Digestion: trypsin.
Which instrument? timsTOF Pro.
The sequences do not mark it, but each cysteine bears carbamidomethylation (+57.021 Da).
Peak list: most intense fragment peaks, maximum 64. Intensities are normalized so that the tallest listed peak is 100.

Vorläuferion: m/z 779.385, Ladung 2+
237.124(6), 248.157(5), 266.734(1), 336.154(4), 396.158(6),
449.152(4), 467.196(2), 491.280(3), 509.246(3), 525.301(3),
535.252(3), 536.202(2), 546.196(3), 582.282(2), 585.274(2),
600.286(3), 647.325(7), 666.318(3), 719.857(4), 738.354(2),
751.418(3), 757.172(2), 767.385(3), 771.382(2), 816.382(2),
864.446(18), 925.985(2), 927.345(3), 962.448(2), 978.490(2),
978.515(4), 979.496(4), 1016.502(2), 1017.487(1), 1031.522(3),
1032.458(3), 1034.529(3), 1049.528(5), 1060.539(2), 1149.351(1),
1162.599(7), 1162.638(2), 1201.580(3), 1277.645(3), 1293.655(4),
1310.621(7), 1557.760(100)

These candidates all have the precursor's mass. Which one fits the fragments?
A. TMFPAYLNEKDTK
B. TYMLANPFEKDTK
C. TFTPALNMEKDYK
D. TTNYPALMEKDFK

TYMLANPFEKDTK, choice B. Per candidate, the matched b and y ions number 3 for A, 12 for B, 0 for C and 0 for D.

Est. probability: 99%
Labelled peaks: 248.157: y_2; 491.280: y_4; 767.385: y_6; 864.446: y_7; 978.490: y_8; 1049.528: y_9; 1162.599: y_10; 1293.655: y_11; 647.325: y_11^2+; 396.158: b_3; 509.246: b_4; 1310.621: b_11; 1031.522: y_9-H2O; 719.857: y_12-H2O^2+; 237.124: a_2; 1557.760: precursor